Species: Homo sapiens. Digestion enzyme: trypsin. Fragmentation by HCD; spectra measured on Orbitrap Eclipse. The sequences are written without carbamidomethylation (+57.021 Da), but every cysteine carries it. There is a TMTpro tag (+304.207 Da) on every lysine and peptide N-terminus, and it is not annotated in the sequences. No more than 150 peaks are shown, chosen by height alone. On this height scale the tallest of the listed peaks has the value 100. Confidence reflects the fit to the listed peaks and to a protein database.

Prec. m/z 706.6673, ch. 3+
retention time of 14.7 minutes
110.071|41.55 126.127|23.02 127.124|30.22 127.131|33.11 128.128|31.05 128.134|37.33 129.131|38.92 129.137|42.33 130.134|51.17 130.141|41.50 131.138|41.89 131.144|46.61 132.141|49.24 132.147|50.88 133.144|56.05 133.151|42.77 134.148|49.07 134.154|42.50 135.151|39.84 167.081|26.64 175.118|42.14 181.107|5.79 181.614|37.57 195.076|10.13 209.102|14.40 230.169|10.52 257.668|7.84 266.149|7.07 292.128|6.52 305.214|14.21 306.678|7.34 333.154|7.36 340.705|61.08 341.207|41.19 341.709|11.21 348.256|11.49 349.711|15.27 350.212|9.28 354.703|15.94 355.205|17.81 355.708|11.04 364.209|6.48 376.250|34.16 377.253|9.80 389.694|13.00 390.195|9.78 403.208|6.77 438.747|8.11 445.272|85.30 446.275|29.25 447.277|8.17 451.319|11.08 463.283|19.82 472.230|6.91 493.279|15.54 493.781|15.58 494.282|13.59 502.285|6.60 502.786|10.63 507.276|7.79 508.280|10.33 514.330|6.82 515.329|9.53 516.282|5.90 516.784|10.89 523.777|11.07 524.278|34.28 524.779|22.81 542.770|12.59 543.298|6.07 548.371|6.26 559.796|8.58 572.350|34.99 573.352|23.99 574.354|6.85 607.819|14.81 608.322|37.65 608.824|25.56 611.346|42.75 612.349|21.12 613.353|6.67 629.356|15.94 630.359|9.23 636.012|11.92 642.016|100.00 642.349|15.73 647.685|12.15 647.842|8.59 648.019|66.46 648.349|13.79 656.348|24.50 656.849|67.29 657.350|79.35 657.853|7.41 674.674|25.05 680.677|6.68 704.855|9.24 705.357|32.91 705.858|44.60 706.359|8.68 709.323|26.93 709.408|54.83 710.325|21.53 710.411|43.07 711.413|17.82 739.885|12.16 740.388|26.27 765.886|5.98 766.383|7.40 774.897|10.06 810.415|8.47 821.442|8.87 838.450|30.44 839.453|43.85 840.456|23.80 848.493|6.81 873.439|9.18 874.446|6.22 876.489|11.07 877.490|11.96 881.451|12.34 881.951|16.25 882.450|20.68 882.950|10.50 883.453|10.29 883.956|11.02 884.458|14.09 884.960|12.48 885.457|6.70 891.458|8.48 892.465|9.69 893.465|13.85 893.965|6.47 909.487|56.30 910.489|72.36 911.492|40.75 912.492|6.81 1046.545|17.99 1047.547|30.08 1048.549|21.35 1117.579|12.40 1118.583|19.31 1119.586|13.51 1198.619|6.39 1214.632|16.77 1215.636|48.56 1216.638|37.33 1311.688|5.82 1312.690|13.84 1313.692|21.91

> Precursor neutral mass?
In daltons, 2116.980, from (m/z − 1.00728) × 3.

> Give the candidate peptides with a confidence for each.
1. AS(ph)PS(ph)PPAHAEHGGVLAR, almost certain, 99%

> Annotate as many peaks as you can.
445.27  b(2)-H3PO4
909.49  y(9)
133.14  reporter
709.41  y(7)
130.13  reporter
132.15  reporter
132.14  reporter
134.15  reporter
131.14  reporter
710.41  y(7) isotope
133.15  reporter
134.15  reporter
129.14  reporter
175.12  y(1)
131.14  reporter
110.07  immonium H
130.14  reporter
135.15  reporter
129.13  reporter
128.13  reporter
572.35  y(6)
376.25  b(1)
127.13  reporter
128.13  reporter
838.45  y(8)
127.12  reporter
446.28  b(2)-H3PO4 isotope
709.32  b(4)-H3PO4
656.35  y(13)++
573.35  y(6) isotope
126.13  reporter
710.33  b(4)-H3PO4 isotope
1046.55  y(10)
711.41  y(7) 2nd isotope
355.21  y(7)++
1214.63  y(12)
607.82  y(12)++
305.21  whole tag
1117.58  y(11)
348.26  a(1)
523.78  y(10)++
355.71  y(7)++ isotope
377.25  b(1) isotope
892.47  y(9)-NH3
515.33  y(5)
447.28  b(2)-H3PO4 2nd isotope
266.15  internal PPA
574.35  y(6) 2nd isotope
403.21  internal PPAH
1311.69  y(13)

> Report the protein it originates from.
Serine/threonine-protein kinase ULK1 (ULK1, O75385), residues 476 to 492.